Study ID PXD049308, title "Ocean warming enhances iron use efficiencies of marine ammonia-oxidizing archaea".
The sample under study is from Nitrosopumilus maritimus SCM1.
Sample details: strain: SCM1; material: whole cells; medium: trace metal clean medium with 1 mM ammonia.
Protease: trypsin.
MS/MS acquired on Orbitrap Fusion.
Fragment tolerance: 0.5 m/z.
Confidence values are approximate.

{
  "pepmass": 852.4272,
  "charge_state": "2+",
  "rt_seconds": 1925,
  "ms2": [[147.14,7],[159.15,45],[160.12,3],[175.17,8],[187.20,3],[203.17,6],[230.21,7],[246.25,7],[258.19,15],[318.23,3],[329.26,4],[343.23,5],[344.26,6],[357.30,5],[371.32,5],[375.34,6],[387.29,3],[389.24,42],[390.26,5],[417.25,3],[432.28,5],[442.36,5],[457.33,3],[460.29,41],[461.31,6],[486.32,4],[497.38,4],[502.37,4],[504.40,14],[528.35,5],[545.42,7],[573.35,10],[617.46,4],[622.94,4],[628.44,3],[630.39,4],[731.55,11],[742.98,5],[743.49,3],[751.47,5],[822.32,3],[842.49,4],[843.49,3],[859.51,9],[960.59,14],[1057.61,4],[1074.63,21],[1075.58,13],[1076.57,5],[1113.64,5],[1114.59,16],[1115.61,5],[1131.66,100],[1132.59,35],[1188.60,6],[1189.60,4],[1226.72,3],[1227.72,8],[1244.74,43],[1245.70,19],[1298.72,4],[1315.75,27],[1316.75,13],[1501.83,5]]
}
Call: AMWALGNTQNIEEVK - 99%
PTMs: none
Monoisotopic mass: 1702.8349 Da
Precursor mass error: +2.9 ppm
Bonds covered: 13 of 14
From protein: Glutamyl-tRNA(Gln) amidotransferase subunit D (gatD, A9A139)
Location: 402-416
Species: Nitrosopumilus maritimus
Neutral mass: 1702.840 Da
Order taken from the database: A1-M2
Assignments:
mz,ion
147.14,y1
246.25,y2
375.34,y3
504.40,y4
617.46,y5
731.55,y6
859.51,y7
960.59,y8
1074.63,y9
1131.66,y10
1244.74,y11
622.94,y11++
1315.75,y12
1501.83,y13
751.47,y13++
203.17,b2
389.24,b3
460.29,b4
573.35,b5
630.39,b6
357.30,y3-H2O
486.32,y4-H2O
842.49,y7-NH3
1057.61,y9-NH3
1113.64,y10-H2O
1114.59,y10-NH3
1226.72,y11-H2O
1227.72,y11-NH3
1298.72,y12-NH3
371.32,b3-H2O
442.36,b4-H2O
175.17,a2
432.28,a4
545.42,a5
159.15,immonium W
390.26,b3 iso1
461.31,b4 iso1
1075.58,y9 iso1
1115.61,y10-NH3 iso1
1132.59,y10 iso1
1245.70,y11 iso1
1316.75,y12 iso1